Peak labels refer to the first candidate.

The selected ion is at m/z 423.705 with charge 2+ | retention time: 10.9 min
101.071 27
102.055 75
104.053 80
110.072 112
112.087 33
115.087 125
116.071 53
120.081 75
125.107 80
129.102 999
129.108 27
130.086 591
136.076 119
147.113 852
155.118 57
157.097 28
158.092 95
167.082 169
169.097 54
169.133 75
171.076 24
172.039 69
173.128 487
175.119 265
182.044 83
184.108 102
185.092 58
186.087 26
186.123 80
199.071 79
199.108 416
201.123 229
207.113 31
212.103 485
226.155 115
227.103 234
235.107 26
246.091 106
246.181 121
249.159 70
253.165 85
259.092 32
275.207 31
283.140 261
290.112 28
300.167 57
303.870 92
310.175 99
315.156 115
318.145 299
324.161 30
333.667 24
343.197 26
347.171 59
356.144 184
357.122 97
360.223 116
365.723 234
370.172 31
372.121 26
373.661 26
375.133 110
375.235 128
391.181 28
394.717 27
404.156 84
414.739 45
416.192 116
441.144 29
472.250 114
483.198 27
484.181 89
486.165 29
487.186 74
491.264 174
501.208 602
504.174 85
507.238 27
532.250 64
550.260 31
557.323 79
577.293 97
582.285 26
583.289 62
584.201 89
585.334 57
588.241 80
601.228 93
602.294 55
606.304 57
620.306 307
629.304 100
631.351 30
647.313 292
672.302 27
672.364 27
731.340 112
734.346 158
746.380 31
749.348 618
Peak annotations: y1 at 147.11, y2 at 246.18, y3 at 360.22, y4 at 491.26, y5 at 620.31, y6 at 749.35, b2 at 227.10, b3 at 356.14, b4 at 487.19, b5 at 601.23, y1-18 at 129.10, y1-17 at 130.09, y3-17 at 343.20, y5-18 at 602.29, y6-18 at 731.34, b5-17 at 584.20, a2 at 199.11, int(EMN-18) at 357.12, int(EMN) at 375.13, int(EEMN) at 504.17, immonium E at 102.06, immonium M at 104.05
Leading candidate: PEEMNVK
Confidence in the match: 0.99
Elemental formula: C35H59N9O13S
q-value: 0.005
Protein match: Myosin light chain 4 (MYL4, P12829)
Protein's organism: Homo sapiens
Measured neutral mass: 845.395 Da
Residues the ladder does not order: none

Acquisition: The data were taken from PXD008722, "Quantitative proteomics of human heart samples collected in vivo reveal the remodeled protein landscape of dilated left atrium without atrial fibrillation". The origin of the sample is Homo sapiens. The proteins had been digested by trypsin. The instrument was Q Exactive, and the fragmentation method was HCD.